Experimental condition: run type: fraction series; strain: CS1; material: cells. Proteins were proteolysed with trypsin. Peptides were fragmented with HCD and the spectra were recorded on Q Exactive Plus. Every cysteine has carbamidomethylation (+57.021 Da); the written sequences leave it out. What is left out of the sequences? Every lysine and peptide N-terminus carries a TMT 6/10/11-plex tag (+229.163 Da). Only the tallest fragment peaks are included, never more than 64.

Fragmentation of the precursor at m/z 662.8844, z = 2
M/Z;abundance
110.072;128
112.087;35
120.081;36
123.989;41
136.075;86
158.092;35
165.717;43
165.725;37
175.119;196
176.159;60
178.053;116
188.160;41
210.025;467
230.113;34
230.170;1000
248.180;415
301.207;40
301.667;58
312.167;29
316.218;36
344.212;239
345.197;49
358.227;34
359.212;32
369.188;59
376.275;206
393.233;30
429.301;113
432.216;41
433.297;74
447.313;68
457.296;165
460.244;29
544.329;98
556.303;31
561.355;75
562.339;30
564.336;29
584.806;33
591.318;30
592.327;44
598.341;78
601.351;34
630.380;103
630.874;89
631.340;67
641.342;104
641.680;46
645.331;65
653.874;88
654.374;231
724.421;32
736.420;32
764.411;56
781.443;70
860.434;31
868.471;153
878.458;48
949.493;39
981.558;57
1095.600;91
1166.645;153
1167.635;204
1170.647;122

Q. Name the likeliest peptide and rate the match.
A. NISGYNAK (confidence 99%)

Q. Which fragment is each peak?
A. 136.075 -> imm(Y), 230.170 -> whole tag, 316.218 -> a1, 344.212 -> b1, 376.275 -> y1, 429.301 -> a2, 447.313 -> y2, 457.296 -> b2, 544.329 -> b3, 561.355 -> y3, 601.351 -> b4, 653.874 -> parent-H2O²⁺, 654.374 -> parent-NH3²⁺, 724.421 -> y4, 736.420 -> a5, 764.411 -> b5, 781.443 -> y5, 868.471 -> y6, 878.458 -> b6, 949.493 -> b7, 981.558 -> y7

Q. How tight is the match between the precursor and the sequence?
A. Calculated m/z: 662.8849; error: -0.8 ppm.

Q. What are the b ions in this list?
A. b1, b2, b3, b4, b5, b6 and b7.

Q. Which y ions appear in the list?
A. y1, y2, y3, y4, y5, y6 and y7.

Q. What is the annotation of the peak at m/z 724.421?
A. It is y4 at m/z 724.421: the last 4 residues (YNAK), charge 1+.